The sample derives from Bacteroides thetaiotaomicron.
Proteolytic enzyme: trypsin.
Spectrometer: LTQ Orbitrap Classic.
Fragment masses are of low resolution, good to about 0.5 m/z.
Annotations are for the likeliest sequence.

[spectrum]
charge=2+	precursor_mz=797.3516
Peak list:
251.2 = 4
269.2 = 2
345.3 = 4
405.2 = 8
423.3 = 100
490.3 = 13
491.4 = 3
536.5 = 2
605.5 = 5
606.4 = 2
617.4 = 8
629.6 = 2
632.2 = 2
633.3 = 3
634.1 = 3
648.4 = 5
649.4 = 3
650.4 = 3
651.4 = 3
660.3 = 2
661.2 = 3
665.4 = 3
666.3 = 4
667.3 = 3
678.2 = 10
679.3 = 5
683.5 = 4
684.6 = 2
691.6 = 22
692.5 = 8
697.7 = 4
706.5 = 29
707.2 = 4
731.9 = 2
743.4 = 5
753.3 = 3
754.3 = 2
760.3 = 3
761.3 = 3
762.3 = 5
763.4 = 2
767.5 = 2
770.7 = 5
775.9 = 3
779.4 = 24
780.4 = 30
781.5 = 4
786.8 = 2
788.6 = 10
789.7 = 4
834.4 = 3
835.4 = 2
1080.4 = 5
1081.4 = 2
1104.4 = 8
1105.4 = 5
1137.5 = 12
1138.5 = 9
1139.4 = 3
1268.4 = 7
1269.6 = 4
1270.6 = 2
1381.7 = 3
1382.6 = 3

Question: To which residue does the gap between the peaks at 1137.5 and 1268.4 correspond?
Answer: Between the peaks lies a gap of 130.9, matching methionine (M), for which the residue mass is 131.0.

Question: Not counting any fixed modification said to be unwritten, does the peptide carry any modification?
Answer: No, nothing to report.

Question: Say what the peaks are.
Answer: {"490.3": "y4", "834.4": "y7", "1080.4": "y9", "1137.5": "y10", "1268.4": "y11", "1381.7": "y12", "691.6": "y12++", "760.3": "b7", "1104.4": "b10", "788.6": "precursor-H2O++", "491.4": "y4 isotope", "835.4": "y7 isotope", "1081.4": "y9 isotope", "1105.4": "b10 isotope", "1138.5": "y10 isotope", "1269.6": "y11 isotope", "1382.6": "y12 isotope"}

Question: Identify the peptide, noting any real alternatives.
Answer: {"VIIMGDMNDDPMDK": "firm"}

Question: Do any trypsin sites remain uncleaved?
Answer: The peptide contains none.